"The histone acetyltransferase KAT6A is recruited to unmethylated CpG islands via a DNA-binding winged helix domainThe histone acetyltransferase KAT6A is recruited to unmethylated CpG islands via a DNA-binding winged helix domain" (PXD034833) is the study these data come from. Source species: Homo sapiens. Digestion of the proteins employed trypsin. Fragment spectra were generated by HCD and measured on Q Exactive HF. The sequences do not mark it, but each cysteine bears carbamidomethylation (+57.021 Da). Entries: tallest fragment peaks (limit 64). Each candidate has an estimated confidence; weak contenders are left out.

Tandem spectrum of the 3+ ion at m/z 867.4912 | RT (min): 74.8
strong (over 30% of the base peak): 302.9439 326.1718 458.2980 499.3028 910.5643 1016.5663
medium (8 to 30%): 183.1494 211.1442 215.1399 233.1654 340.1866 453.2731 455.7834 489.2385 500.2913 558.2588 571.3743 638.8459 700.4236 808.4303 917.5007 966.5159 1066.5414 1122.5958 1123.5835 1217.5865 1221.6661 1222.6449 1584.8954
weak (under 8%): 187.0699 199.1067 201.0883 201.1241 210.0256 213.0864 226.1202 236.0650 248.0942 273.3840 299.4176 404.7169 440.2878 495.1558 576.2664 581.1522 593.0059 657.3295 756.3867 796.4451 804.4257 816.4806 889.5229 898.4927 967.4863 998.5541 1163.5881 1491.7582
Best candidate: ISKQLAEFVPLDYSVPIEIPTIK, high
Formula: C123H198N26O35 | Theoretical neutral mass: 2599.4513 Da | Precursor error: +0.2 ppm | Matched intensity: 44% | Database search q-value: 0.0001 | Organism: Homo sapiens | Neutral mass: 2599.452 Da
Identified fragments:
* 201.1241 = b2
* 326.1718 = int PLD
* 340.1866 = int PIE
* 440.2878 = y4-18
* 453.2731 = int PIEI
* 455.7834 = y8(2+)
* 458.2980 = y4
* 571.3743 = y5
* 576.2664 = int PLDYS
* 700.4236 = y6
* 910.5643 = y8
* 917.5007 = b8
* 998.5541 = b9-18
* 1016.5663 = b9
* 1584.8954 = y14